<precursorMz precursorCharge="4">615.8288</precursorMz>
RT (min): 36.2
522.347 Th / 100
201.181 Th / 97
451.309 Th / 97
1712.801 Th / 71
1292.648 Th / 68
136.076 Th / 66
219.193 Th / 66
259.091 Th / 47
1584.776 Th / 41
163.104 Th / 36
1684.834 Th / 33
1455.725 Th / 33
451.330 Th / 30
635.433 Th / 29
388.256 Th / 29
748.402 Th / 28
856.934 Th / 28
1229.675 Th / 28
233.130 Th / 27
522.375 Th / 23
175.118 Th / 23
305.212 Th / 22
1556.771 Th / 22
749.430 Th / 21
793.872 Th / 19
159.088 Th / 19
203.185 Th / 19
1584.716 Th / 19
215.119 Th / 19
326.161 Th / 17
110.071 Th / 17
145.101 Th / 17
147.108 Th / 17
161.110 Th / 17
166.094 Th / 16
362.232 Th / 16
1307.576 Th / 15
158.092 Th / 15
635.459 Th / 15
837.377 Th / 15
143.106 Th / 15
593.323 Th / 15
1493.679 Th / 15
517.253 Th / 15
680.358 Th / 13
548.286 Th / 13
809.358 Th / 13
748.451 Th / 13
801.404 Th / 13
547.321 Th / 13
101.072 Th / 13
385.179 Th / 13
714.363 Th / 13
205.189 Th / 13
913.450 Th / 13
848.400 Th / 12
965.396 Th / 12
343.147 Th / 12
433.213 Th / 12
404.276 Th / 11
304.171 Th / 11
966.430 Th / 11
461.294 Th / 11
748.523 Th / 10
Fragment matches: {"522.35": "y2+", "451.31": "y1+", "1712.80": "b11+", "1292.65": "b8+", "136.08": "immonium Y", "1584.78": "b10+", "1455.73": "b9+", "635.43": "y3+", "748.40": "b4+", "305.21": "intact tag", "913.45": "b12++", "848.40": "b11-NH3++", "748.52": "y4+"}
Sequences that fit:
1) (itraq8)-TLNDMRQEYEQLIAK(itraq8): 0.99
Formula: C93[13C]14H178N28[15N]2O33S
Precursor mass error: -18.0 ppm
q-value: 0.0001
Protein: Keratin, type I cytoskeletal 9 (KRT9, P35527)
Location: 322-336
Precursor neutral mass: 2459.286 Da

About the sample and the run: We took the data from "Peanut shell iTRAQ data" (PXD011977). Source species: Arachis hypogaea. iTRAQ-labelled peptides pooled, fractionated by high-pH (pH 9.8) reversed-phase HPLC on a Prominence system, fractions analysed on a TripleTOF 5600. Sample details: run type: fraction series; material: shell; extract: high-pH reversed-phase peptide fraction; itraq channels: mixed treatment conditions. Enzymatic digestion was performed using trypsin. Mass spectrometer used: TripleTOF 5600.